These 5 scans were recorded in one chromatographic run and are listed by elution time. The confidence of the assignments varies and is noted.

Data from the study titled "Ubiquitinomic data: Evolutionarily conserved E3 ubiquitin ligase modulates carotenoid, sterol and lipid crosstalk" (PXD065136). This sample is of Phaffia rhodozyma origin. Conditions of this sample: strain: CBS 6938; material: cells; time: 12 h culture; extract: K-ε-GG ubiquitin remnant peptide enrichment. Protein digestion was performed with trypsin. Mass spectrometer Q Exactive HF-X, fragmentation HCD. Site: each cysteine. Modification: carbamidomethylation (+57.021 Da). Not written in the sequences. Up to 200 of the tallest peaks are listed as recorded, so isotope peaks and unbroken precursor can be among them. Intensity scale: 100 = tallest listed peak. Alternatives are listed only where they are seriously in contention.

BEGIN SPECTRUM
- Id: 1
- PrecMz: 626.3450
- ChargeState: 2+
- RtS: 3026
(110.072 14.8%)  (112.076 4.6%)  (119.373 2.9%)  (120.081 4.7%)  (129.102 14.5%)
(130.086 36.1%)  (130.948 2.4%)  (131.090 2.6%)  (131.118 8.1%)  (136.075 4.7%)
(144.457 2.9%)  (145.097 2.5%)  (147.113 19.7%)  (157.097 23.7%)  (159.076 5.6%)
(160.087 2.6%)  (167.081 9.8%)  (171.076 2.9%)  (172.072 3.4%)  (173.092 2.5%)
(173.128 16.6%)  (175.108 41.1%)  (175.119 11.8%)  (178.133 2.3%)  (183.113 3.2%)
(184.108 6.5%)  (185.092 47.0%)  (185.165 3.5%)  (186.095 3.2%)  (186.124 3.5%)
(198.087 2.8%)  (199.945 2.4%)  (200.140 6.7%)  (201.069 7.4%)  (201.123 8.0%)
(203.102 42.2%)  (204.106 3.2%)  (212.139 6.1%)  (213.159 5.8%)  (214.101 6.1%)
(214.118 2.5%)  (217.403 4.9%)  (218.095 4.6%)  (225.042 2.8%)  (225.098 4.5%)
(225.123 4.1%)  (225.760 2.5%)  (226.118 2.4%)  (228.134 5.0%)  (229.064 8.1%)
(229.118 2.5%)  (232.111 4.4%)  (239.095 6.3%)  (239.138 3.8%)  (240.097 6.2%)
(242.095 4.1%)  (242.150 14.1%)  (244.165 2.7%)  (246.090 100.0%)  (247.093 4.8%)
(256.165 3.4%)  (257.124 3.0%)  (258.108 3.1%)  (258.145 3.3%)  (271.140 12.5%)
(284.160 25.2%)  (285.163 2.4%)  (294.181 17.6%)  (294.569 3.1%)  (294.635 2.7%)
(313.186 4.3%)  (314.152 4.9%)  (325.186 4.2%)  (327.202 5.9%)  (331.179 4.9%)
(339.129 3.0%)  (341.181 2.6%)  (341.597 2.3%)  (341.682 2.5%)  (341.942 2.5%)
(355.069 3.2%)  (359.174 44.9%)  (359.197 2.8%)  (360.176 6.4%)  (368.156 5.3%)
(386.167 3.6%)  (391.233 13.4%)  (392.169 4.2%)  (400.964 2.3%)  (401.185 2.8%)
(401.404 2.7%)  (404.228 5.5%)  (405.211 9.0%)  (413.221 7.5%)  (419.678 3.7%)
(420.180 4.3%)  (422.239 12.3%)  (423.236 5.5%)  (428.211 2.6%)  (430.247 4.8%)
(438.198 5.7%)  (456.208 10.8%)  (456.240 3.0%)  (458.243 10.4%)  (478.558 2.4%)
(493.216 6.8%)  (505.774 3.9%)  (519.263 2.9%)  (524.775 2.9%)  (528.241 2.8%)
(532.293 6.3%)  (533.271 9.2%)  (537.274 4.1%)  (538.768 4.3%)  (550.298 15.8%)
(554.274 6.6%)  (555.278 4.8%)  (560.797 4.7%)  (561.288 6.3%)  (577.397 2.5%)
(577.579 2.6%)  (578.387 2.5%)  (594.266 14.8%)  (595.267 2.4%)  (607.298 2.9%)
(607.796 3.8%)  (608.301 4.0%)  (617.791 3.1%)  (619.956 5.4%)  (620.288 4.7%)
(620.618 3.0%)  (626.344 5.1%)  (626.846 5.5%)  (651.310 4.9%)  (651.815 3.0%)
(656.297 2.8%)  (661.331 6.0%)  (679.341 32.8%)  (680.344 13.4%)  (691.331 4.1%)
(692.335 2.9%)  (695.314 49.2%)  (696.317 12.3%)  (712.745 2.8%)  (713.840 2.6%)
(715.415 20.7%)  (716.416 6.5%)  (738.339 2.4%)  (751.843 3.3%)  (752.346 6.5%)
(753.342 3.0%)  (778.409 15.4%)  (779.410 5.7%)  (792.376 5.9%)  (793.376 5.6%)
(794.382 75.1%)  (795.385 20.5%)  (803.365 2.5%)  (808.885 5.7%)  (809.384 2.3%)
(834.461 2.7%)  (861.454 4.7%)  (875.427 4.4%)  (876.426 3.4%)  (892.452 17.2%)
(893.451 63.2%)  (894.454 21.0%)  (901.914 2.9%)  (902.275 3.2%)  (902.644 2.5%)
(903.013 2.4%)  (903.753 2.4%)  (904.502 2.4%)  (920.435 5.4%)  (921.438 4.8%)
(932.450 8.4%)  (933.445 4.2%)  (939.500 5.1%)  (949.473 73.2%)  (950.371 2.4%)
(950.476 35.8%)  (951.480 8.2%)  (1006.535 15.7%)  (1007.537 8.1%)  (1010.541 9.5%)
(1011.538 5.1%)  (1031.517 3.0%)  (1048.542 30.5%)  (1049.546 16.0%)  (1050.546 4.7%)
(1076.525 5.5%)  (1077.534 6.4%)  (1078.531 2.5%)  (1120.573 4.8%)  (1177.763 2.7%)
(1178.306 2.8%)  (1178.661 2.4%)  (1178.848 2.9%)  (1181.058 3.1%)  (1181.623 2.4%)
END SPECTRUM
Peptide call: LQASHPNLPFK (0.90)
Explained intensity: 13%
Ion assignments:
- y1, 147.113
- y2, 294.181
- y3, 391.233
- y6, 715.415
- y8, 939.500
- y9, 1010.541
- y9++, 505.774
- b2, 242.150
- b3, 313.186
- b5, 537.274
- b8, 861.454
- y1-H2O, 129.102
- y1-NH3, 130.086
- y10-H2O++, 560.797
- y10-NH3++, 561.288
- b2-NH3, 225.123
- b5-H2O, 519.263
- p++, 626.344
- Imm-H, 110.072
- Imm-F, 120.081
- y1-NH3 isotope, 131.090
- p++ isotope, 626.846
- y6 isotope, 716.416
- y9 isotope, 1011.538
Probable second peptide in the scan: MNIVVTTTGCR [z=2] - y1 175.119, b2 246.090, b3 359.174, y3 392.169, b4 458.243, y4 493.216, y5 594.266, y6 695.314, y7 794.382, y8 893.451, y9 1006.535, y10 1120.573

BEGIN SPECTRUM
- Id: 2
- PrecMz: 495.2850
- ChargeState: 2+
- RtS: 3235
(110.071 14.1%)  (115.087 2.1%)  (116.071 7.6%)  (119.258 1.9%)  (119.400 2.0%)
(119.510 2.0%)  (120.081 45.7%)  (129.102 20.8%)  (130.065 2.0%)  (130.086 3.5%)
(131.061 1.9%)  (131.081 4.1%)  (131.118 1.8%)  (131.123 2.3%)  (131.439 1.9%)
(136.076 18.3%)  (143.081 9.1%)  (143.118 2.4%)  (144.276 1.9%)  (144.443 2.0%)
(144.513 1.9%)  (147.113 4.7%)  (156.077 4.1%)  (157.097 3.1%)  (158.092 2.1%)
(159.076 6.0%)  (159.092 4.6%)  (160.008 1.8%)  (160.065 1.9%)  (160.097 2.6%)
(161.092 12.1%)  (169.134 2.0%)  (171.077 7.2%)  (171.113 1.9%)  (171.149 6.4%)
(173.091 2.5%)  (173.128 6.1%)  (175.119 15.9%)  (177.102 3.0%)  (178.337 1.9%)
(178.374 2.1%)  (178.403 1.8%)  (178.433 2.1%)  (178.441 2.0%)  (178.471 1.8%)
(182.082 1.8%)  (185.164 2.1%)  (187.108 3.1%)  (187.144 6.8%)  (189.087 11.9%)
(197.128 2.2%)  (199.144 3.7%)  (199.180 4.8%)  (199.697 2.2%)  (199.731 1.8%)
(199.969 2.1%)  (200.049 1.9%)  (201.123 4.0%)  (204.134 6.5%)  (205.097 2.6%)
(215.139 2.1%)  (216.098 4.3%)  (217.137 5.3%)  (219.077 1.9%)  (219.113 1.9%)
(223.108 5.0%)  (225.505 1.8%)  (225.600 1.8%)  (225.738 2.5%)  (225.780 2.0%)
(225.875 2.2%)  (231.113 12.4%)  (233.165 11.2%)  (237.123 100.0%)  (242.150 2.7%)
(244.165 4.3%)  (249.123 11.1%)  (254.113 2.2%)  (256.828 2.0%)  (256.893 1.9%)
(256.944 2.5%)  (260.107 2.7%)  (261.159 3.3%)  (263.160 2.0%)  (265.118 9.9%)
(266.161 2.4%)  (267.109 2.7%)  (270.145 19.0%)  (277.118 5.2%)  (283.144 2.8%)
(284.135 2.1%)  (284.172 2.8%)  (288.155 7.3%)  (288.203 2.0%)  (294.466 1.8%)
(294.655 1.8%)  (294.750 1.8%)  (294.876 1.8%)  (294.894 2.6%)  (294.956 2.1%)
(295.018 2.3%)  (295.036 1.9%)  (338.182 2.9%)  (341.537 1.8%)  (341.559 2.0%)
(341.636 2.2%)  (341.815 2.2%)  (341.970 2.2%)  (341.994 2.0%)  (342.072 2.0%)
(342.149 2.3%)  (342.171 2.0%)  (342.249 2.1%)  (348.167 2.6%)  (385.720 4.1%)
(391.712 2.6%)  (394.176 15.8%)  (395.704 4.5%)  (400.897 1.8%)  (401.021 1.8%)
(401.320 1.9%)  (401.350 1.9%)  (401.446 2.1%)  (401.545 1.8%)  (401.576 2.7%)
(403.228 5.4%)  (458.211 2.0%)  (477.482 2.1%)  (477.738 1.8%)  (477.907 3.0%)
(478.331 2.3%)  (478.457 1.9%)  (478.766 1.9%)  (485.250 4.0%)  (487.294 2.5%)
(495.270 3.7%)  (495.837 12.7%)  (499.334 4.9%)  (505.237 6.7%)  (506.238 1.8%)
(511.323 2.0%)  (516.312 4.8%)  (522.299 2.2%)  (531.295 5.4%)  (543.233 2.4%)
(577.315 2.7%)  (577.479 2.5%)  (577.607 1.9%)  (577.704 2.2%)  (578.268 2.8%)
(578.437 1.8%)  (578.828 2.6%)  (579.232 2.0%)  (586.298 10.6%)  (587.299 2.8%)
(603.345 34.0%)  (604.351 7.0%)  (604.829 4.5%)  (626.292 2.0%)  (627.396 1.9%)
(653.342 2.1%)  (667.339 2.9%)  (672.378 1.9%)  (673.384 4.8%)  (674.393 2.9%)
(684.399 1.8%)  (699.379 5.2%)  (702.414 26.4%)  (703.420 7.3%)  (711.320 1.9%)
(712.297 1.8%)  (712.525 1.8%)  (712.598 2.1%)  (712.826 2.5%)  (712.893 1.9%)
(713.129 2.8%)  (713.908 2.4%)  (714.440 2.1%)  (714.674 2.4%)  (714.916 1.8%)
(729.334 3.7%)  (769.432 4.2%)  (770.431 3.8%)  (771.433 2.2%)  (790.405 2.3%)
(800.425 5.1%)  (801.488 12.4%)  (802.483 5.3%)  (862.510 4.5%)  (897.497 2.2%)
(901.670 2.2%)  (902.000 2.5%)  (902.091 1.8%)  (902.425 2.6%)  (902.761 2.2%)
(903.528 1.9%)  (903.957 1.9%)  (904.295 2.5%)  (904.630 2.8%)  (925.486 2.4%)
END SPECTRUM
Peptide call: STVVSLVER (0.99)
Explained intensity: 19%
Ion assignments:
- y1, 175.119
- y3, 403.228
- y4, 516.312
- y5, 603.345
- y6, 702.414
- y7, 801.488
- b2, 189.087
- b3, 288.155
- y1-NH3, 158.092
- y6-H2O, 684.399
- b2-H2O, 171.077
- b3-H2O, 270.145
- a2, 161.092
- y5 isotope, 604.351
- y6 isotope, 703.420

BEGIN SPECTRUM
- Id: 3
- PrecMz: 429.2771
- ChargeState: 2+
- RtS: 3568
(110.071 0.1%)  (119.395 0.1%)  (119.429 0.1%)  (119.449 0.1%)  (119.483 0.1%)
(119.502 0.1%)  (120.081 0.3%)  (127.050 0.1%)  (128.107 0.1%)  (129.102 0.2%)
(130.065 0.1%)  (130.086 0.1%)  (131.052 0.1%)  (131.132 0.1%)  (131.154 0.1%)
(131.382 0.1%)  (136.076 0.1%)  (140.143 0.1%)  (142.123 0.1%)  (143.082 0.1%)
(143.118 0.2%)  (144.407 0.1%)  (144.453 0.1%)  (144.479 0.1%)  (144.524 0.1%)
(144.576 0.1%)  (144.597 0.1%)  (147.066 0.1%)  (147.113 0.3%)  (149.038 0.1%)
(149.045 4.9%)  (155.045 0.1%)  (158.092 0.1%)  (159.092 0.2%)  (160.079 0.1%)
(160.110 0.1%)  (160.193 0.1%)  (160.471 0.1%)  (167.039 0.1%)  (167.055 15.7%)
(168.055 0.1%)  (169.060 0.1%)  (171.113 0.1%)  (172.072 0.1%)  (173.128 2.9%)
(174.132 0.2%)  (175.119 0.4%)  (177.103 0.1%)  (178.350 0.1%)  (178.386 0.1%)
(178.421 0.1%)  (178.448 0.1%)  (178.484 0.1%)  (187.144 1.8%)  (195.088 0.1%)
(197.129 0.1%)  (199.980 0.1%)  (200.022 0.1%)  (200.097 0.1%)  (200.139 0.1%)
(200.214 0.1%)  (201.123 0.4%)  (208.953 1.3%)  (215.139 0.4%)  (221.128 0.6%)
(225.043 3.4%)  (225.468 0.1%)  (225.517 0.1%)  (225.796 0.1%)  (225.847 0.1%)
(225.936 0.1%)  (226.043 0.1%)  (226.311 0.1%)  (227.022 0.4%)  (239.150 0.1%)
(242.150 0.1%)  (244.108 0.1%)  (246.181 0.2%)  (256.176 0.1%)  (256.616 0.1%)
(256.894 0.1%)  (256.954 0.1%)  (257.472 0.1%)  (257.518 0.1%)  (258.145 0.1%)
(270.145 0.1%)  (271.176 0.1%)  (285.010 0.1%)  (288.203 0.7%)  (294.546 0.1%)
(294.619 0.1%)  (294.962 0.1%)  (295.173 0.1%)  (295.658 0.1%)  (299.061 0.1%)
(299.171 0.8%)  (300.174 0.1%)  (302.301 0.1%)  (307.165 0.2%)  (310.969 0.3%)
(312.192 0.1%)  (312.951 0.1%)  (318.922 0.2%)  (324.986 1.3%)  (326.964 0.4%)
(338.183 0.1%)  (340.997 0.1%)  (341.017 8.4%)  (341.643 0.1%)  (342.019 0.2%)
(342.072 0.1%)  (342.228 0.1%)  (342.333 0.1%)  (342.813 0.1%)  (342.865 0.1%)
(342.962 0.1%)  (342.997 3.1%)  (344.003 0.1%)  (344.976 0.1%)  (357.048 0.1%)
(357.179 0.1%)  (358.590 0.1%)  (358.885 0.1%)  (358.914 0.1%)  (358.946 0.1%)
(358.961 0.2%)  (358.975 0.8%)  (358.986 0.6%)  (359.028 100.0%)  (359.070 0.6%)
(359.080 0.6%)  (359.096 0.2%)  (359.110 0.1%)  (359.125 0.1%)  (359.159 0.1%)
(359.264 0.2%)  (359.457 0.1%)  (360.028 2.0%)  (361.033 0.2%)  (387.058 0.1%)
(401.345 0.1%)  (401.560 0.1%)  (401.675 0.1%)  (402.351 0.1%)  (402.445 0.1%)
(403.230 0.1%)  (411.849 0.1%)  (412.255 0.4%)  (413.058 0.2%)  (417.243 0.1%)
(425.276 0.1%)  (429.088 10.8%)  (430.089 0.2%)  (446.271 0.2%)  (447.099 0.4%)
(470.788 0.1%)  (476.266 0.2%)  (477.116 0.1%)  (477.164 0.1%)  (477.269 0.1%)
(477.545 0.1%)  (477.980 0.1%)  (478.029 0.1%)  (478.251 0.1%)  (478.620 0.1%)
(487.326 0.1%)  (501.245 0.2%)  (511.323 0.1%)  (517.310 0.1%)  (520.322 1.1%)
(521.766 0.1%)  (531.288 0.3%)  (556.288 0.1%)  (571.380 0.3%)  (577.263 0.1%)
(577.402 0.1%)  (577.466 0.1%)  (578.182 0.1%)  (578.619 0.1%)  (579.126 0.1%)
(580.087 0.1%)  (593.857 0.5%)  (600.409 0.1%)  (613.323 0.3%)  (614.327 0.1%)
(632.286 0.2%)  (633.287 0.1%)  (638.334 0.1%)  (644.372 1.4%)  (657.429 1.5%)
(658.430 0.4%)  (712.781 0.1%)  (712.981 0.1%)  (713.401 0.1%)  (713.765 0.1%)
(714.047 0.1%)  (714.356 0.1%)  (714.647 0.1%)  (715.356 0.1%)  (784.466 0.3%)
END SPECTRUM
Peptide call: SLGLQIVK (0.60); else other (0.40)
Ion assignments:
- y1, 147.113
- y2, 246.181
- y3, 359.264
- y4, 487.326
- y5, 600.409
- y6, 657.429
- b2, 201.123
- b3, 258.145
- y1-H2O, 129.102
- y1-NH3, 130.086
- a2, 173.128
- a2 isotope, 174.132
- y6 isotope, 658.430

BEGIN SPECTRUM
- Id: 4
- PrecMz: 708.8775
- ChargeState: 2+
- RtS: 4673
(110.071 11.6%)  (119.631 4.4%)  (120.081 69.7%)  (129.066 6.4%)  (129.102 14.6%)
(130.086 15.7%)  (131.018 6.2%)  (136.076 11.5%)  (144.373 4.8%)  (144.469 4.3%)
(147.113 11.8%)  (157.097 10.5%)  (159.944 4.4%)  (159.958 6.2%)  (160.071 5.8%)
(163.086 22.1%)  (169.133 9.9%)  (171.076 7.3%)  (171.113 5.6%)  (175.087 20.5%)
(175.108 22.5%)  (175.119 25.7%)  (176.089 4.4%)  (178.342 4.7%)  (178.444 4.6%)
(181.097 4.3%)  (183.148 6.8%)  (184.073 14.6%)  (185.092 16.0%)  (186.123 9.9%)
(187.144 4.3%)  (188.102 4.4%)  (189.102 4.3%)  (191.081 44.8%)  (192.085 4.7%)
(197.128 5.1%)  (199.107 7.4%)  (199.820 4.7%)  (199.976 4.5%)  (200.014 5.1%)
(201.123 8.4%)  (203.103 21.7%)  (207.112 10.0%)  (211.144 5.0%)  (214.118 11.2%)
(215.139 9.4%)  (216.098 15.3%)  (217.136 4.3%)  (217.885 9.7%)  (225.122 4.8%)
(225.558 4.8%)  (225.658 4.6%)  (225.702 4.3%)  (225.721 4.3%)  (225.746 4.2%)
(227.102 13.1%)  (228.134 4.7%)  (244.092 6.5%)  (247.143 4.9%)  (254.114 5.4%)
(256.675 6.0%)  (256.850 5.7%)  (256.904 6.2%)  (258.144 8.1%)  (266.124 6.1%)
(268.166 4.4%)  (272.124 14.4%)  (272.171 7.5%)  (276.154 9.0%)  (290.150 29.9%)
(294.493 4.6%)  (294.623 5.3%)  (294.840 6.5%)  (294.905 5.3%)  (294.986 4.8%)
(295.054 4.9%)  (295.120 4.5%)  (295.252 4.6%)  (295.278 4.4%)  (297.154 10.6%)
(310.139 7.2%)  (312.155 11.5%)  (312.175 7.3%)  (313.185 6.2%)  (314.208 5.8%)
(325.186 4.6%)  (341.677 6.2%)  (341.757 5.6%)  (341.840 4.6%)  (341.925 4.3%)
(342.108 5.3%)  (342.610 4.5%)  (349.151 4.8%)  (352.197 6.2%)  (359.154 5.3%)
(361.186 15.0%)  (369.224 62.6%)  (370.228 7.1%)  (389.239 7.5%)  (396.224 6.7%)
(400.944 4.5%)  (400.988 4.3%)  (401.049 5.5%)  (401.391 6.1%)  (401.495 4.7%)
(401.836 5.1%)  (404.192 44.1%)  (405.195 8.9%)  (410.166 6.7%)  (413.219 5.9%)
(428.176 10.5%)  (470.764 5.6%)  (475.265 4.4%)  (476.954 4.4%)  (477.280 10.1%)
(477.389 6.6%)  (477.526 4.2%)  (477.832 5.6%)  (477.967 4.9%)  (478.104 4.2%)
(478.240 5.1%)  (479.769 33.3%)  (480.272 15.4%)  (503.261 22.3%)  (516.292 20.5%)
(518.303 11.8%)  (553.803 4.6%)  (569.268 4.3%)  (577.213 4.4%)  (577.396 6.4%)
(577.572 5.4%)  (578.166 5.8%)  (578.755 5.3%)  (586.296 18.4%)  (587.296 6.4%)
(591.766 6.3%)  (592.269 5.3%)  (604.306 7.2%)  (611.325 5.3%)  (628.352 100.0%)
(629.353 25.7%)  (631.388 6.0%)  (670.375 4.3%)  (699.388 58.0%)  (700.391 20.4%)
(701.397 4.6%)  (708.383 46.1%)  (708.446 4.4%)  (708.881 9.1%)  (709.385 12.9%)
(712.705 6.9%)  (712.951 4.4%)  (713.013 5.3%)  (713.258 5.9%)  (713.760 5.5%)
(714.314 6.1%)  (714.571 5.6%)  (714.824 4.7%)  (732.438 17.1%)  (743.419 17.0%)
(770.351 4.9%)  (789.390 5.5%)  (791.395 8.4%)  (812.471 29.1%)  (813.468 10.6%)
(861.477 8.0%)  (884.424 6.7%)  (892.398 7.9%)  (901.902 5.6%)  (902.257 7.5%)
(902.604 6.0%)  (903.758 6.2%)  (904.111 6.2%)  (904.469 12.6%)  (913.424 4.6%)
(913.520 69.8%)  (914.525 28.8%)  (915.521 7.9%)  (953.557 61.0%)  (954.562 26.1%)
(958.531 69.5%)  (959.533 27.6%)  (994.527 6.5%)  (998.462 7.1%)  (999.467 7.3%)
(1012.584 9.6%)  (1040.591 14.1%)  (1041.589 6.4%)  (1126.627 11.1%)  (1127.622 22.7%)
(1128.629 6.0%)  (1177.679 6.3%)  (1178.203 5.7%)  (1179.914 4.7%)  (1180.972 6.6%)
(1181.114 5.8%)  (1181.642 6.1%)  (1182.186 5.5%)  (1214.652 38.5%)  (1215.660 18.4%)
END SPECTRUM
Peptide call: TTSSSPINLFPPR (0.99)
Explained intensity: 23%
Ion assignments:
- y1, 175.119
- y2, 272.171
- y3, 369.224
- y4, 516.292
- y6, 743.419
- y8, 953.557
- y8++, 477.280
- y9, 1040.591
- y10, 1127.622
- y11, 1214.652
- b2, 203.103
- y3-NH3, 352.197
- b2-H2O, 185.092
- b3-H2O, 272.124
- b4-H2O, 359.154
- a2, 175.108
- p++, 708.881
- PIN internal, 325.186
- Imm-F, 120.081
- y3 isotope, 370.228
- p++ isotope, 709.385
- y8 isotope, 954.562
- y9 isotope, 1041.589
- y10 isotope, 1128.629
- y11 isotope, 1215.660

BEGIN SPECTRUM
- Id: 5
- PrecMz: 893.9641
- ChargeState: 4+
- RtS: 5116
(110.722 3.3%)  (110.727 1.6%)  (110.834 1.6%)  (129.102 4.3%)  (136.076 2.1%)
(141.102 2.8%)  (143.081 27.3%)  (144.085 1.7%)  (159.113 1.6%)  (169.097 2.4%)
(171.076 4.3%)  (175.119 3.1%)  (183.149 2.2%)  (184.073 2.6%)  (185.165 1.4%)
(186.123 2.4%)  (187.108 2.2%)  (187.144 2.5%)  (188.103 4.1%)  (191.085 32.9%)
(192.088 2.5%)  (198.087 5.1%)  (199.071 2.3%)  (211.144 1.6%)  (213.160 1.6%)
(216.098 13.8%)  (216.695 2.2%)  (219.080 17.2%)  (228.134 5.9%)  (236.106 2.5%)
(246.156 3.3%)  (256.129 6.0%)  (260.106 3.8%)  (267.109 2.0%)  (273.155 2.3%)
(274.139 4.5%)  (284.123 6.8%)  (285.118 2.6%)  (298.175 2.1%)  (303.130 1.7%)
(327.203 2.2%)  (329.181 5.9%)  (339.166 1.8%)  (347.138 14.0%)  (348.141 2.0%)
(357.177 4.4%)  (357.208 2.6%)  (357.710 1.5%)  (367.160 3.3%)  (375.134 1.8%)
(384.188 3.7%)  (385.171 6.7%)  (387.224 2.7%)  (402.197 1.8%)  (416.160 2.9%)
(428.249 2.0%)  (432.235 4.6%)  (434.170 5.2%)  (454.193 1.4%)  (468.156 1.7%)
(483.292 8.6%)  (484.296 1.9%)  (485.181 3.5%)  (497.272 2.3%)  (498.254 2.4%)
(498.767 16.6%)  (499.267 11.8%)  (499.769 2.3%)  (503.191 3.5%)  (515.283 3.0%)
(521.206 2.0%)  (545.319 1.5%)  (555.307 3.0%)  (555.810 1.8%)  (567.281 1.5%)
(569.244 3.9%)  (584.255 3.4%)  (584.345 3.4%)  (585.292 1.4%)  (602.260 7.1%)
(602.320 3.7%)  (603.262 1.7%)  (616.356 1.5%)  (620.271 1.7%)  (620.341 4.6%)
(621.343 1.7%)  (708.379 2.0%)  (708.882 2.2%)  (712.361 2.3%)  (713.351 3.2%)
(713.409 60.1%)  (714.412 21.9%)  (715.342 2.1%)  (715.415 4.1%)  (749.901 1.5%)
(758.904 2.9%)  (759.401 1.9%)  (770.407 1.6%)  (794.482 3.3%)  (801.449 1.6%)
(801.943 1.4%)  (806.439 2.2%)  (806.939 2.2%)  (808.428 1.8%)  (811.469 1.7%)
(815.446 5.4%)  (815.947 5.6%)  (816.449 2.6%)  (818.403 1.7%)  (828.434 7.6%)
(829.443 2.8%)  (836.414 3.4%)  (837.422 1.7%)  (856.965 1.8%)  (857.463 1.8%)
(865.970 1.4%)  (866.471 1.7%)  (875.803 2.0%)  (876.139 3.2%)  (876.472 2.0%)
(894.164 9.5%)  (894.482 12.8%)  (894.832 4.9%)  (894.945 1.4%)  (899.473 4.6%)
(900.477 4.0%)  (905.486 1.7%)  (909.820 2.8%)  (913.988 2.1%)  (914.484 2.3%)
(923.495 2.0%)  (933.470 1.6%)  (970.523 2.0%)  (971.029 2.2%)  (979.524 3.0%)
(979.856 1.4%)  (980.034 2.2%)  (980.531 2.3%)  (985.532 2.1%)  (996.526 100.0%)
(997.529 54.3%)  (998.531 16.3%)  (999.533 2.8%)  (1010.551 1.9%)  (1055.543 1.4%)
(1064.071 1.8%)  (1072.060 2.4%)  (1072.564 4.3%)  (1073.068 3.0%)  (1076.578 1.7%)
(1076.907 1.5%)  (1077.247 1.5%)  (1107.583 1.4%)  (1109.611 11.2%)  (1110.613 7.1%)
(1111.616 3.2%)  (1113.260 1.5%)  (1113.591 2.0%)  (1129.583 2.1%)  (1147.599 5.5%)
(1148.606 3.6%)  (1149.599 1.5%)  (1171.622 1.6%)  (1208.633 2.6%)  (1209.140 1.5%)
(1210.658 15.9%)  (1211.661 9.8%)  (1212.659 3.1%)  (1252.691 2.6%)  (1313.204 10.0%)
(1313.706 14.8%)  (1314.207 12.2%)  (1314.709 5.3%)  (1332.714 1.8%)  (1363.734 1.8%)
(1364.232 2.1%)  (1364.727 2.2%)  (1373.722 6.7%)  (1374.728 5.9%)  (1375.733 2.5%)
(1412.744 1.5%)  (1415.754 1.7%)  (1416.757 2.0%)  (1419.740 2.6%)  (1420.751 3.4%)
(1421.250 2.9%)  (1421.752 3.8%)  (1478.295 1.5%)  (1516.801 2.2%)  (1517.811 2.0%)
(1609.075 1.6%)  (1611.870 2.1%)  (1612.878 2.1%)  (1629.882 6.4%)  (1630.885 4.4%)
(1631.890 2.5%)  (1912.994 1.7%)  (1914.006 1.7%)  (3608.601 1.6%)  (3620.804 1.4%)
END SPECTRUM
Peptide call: SMQSSVLNTPLSGKPTISEK(gg)YTLPADPALWAR (0.98)
Explained intensity: 69%
Ion assignments:
- y1, 175.119
- y2, 246.156
- y3, 432.235
- y4, 545.319
- y5, 616.356
- y6, 713.409
- y6++, 357.208
- y7, 828.434
- y8, 899.473
- y9, 996.526
- y9++, 498.767
- y10, 1109.611
- y10++, 555.307
- y11, 1210.658
- y12, 1373.722
- y13++, 808.428
- y18++, 1072.060
- y23++, 1313.204
- y23+++, 875.803
- y24++, 1363.734
- y25++, 1420.751
- b2, 219.080
- b3, 347.138
- b4, 434.170
- b5, 521.206
- b6, 620.271
- b4-H2O, 416.160
- b5-H2O, 503.191
- b6-H2O, 602.260
- b7-H2O, 715.342
- a2, 191.085
- PA-CO internal, 141.102
- SV-CO internal, 159.113
- PA internal, 169.097
- PL-CO internal, 183.149
- VL-CO internal, 185.165
- GK internal, 186.123
- SV internal, 187.108
- QS-CO internal, 188.103
- QS-H2O internal, 198.087
- PL internal, 211.144
- VL internal, 213.160
- QS internal, 216.098
- LN internal, 228.134
- SSV-H2O internal, 256.129
- MQ internal, 260.106
- SGK internal, 273.155
- SSV internal, 274.139
- PAD internal, 284.123
- QSS-H2O internal, 285.118
- PLS internal, 298.175
- QSS internal, 303.130
- VLN internal, 327.203
- LNT internal, 329.181
- SSVL internal, 387.224
- QSSV internal, 402.197
- VLNT internal, 428.249
- PLSGK internal, 483.292
- K(gg)YTL internal, 620.341
- PTISEK(gg) internal, 770.407
- Imm-Y, 136.076
- a2 isotope, 192.088
- b3 isotope, 348.141
- y6++ isotope, 357.710
- PLSGK internal isotope, 484.296
- y9++ isotope, 499.267
- y9++ 2nd isotope, 499.769
- y10++ isotope, 555.810
- b6-H2O isotope, 603.262
- K(gg)YTL internal isotope, 621.343
- y6 isotope, 714.412
- y6 2nd isotope, 715.415
- y7 isotope, 829.443
- y23+++ isotope, 876.139
- y23+++ 2nd isotope, 876.472
- y8 isotope, 900.477
- y9 isotope, 997.529
- y9 2nd isotope, 998.531
- y9 3rd isotope, 999.533
- y18++ isotope, 1072.564
- y18++ 2nd isotope, 1073.068
- y10 isotope, 1110.613
- y10 2nd isotope, 1111.616
- y11 isotope, 1211.661
- y11 2nd isotope, 1212.659
- y23++ isotope, 1313.706
- y23++ 2nd isotope, 1314.207
- y23++ 3rd isotope, 1314.709
- y24++ isotope, 1364.232
- y24++ 2nd isotope, 1364.727
- y12 isotope, 1374.728
- y12 2nd isotope, 1375.733
- y25++ isotope, 1421.250
- y25++ 2nd isotope, 1421.752